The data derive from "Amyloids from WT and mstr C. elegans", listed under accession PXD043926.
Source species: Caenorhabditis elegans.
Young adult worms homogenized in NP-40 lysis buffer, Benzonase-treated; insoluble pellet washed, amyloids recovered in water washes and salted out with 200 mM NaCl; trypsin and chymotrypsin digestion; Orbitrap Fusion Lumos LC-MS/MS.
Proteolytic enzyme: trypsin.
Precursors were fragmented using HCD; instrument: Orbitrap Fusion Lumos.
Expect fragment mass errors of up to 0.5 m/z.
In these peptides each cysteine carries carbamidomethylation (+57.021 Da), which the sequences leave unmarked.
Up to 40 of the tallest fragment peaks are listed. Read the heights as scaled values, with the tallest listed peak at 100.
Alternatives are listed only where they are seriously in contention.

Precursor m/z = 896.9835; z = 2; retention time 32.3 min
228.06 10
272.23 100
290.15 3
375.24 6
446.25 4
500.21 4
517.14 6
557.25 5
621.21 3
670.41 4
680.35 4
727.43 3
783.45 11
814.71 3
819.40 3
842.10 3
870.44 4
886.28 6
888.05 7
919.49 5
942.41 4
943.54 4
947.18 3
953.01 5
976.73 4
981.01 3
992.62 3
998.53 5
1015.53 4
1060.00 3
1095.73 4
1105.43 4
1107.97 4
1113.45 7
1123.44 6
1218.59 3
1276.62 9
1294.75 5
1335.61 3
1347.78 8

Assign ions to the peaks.
y2 (272.23), y5 (557.25), y6 (670.41), y7 (783.45), y8 (870.44), y9 (998.53), y10 (1113.45), y11 (1276.62), y12 (1347.78), b2 (228.06), b3 (375.24), b4 (446.25), b5 (517.14), b6 (680.35), b10 (1123.44), b12 (1335.61), b5-NH3 (500.21), b9-H2O (992.62), b10-H2O (1105.43), b11-H2O (1218.59), parent-H2O++ (888.05)

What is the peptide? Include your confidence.
NIFAAYDKSLLVADPR
Estimated confidence: very strong